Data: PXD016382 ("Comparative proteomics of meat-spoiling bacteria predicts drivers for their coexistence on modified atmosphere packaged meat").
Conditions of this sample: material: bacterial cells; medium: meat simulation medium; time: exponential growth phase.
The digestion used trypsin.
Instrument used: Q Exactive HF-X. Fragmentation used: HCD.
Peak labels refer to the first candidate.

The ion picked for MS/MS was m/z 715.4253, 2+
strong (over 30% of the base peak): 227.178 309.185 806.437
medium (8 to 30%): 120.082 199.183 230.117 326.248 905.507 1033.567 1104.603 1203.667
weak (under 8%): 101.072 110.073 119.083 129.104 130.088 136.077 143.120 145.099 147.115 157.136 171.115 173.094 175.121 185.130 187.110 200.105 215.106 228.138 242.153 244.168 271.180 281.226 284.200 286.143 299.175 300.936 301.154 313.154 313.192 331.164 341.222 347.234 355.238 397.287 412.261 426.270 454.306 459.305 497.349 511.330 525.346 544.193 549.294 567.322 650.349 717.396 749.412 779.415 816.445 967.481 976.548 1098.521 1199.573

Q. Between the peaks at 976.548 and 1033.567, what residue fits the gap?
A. A difference of 57.019 is observed; it matches glycine (G), residue mass 57.021.

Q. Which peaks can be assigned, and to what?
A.
- y1-H2O, 129.10
- y1-NH3, 130.09
- internal VA-CO, 143.12
- y1, 147.12
- internal VA, 171.12
- a2, 199.18
- internal AGA, 200.11
- b2, 227.18
- internal VAG, 228.14
- internal LVA, 284.20
- internal VAGA, 299.18
- b3, 326.25
- internal LVAG, 341.22
- y3, 347.23
- b4, 397.29
- b5, 454.31
- a6, 497.35
- b6, 525.35
- y5, 549.29
- y6, 650.35
- y7, 749.41
- y8, 806.44
- y9, 905.51
- y10, 976.55
- y11, 1033.57
- y12, 1104.60
- y13, 1203.67

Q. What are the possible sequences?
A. LLVAGAVGVTSDTVK
P(correct): 0.99
Likely co-fragmented peptide: TQTMGMSEQIFR [z=2] - y1 175.12, b2 230.12, b3 331.16, y6 779.42, y8 967.48, y9 1098.52, y10 1199.57